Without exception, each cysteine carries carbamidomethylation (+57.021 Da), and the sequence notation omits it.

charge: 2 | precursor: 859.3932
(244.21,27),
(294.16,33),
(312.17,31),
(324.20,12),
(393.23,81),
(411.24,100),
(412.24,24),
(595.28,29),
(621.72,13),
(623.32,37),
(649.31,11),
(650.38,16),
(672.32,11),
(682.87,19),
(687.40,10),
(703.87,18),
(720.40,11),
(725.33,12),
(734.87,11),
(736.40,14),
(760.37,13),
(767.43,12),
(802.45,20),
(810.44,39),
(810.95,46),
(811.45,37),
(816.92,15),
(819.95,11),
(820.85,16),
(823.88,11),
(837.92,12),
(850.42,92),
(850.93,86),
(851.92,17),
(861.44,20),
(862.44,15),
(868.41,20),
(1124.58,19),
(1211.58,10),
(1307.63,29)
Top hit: SHSVPDLNTATPS[Phospho]SPK
Assignment confidence: 55%
Not ruled out: SHSVPDLNTAT[Phospho]PSSPK - 15%; SHSVPDLNT[Phospho]ATPSSPK - 10%; SHSVPDLNTATPSS[Phospho]PK - 5%
Same sequence; the site is what is uncertain.
From protein: Low affinity vacuolar monovalent cation/H(+) antiporter (VNX1, P42839)
Protein positions: 108-123
Species: Saccharomyces cerevisiae
Precursor neutral mass: 1716.772 Da
Marked peaks (first sequence): y2 at 244.21; b3-H2O at 294.16; b3 at 312.17; b4-H2O at 393.23; b4 at 411.24; b4+i at 412.24; y5 at 595.28; b6 at 623.32; y13(2+) at 703.87; b7 at 736.40; y7 at 767.43; p-H3PO4(2+) at 810.44; y8 at 868.41; y12 at 1307.63

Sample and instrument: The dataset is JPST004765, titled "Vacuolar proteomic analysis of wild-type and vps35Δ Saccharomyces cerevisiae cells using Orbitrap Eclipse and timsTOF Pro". Material from Saccharomyces cerevisiae was analysed. Experimental condition: strain: BY4741; material: isolated vacuoles; genotype: vps35 deletion; time: stationary phase. The peptides come from proteins digested with trypsin. Low-resolution MS/MS; allow 0.5 m/z on fragment masses.